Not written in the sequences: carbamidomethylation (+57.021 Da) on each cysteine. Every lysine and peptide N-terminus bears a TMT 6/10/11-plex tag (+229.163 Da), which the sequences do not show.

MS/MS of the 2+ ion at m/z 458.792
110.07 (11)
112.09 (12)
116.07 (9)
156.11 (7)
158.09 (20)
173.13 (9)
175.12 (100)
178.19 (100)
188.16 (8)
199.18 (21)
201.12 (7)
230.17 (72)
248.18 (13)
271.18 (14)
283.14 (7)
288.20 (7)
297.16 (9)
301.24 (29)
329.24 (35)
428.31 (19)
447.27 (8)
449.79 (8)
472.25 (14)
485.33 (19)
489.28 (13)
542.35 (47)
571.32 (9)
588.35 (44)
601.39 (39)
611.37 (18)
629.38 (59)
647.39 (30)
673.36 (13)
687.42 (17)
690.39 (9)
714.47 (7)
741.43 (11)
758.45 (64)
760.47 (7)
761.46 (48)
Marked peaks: y1+ = 175.12 | y2+ = 288.20 | y5+ = 489.28 | y6+ = 588.35 | b1+ = 329.24 | b2+ = 428.31 | b3+ = 485.33 | b4+ = 542.35 | b5+ = 629.38 | y1-NH3+ = 158.09 | y2-NH3+ = 271.18 | y5-NH3+ = 472.25 | y6-NH3+ = 571.32 | b5-H2O+ = 611.37 | a1+ = 301.24 | a5+ = 601.39 | precursor-H2O++ = 449.79 | int SL-CO = 173.13 | int SL = 201.12 | immonium R-NH3 = 112.09 | cleaved tag = 230.17
Top hit: VVGGSLR
Posterior probability: 0.99
Lower-ranked matches: none found
Modifications: only the fixed ones; Calculated mass: 915.5705 Da; Intensity explained: 60%; Cleavages seen: 6 of 6; From protein: Tyrosine-protein phosphatase non-receptor type 1 (PTPN1, P18031); Position in protein: 374-380; Taxon: Homo sapiens; Measured neutral mass: 915.569 Da

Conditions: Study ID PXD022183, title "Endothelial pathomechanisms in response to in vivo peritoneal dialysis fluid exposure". Derived from Homo sapiens. Micro-dissected arteriolar rings lysed in urea/thiourea/CHAPS buffer, FASP tryptic digestion, TMT 10-plex labelling, pooled, high-pH reverse-phase offline fractionation, low-pH nano-LC-MS/MS with data-dependent top-15 HCD on Orbitrap. Peptides were produced with trypsin as the protease. Instrument: Q Exactive; fragmentation: HCD.